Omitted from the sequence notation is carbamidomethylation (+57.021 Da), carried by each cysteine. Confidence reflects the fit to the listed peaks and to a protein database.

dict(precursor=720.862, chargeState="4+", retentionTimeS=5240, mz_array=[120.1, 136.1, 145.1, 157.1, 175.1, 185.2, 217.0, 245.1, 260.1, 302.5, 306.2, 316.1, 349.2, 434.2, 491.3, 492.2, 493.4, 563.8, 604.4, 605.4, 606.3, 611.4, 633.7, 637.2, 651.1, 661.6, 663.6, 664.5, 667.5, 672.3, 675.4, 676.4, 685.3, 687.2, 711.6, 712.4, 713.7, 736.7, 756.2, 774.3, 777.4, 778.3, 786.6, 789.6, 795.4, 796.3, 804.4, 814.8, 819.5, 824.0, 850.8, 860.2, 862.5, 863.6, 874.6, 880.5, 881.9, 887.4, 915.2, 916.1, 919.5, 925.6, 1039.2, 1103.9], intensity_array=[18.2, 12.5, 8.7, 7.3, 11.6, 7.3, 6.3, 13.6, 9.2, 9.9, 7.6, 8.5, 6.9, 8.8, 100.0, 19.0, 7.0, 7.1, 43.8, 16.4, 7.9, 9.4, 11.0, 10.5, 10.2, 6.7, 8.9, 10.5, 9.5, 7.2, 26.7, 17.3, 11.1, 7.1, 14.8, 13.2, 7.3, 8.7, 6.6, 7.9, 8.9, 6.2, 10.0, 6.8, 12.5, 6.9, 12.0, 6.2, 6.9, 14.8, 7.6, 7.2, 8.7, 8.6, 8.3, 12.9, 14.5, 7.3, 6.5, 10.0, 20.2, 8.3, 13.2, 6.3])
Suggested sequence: SGDYITHIDGKLIYGQSLDEAIGQMR
Match confidence: 99%
Formula: C125H198N34O42S | Calculated monoisotopic mass: 2879.4124 Da | Bonds covered: 15 of 25 | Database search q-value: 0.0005 | Stretches of unproven order: S1-G2, Y4-T6, D9-L12, I13-Q16, S17-L18
Annotated peaks: 136.1 [imm(Y)] | 145.1 [b(2)] | 157.1 [y(1)-H2O] | 175.1 [y(1)] | 260.1 [b(3)] | 306.2 [y(2)] | 434.2 [y(3)] | 491.3 [y(4)] | 492.2 [y(4) M+1] | 604.4 [y(5)] | 605.4 [y(5) M+1] | 637.2 [b(6)] | 651.1 [b(12)++] | 675.4 [y(6)] | 774.3 [b(7)] | 804.4 [y(7)] | 874.6 [y(23)+++] | 881.9 [b(16)++] | 887.4 [b(8)] | 916.1 [b(17)-H2O++] | 919.5 [y(8)] | 1039.2 [b(19)++]

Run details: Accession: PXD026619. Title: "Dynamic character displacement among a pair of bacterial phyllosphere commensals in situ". Species in the dataset: Rhizobium sp. Leaf68 and Sphingomonas sp. Leaf257. For digestion, trypsin was used. Data were collected with HCD fragmentation on Orbitrap Fusion. The fragment scans are low resolution (about ±0.5 m/z).